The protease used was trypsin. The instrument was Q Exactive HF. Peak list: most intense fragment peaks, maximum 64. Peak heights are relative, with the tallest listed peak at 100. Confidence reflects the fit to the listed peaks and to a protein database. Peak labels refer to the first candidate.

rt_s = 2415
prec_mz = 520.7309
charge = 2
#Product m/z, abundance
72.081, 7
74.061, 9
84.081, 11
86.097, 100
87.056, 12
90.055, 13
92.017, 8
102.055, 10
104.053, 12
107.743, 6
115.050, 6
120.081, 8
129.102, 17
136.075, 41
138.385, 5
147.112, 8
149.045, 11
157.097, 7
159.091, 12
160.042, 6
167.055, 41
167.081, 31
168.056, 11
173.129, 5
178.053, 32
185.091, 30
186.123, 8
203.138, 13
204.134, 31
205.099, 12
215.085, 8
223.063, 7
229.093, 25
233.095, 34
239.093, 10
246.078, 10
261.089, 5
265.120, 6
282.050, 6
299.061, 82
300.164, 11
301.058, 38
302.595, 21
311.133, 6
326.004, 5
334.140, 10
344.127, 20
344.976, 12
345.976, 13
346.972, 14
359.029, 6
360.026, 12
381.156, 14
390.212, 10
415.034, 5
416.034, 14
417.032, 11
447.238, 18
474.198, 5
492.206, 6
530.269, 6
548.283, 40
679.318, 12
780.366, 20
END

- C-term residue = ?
  K (lysine).

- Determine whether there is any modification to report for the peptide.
  None to report.

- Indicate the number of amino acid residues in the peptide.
  9 residues in total.

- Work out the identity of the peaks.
  147.112 y1, 204.134 y2, 390.212 y3, 447.238 y4, 548.283 y5, 679.318 y6, 780.366 y7, 261.089 b2, 129.102 y1-H2O, 186.123 y2-H2O, 530.269 y5-H2O, 344.127 b3-H2O, 102.055 a1, 233.095 a2, 334.140 a3, 74.061 imm T, 84.081 imm K-NH3, 104.053 imm M, 159.091 imm W

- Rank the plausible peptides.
  EMTMTGWGK (secure)

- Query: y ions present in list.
  y1, y2, y3, y4, y5, y6 and y7.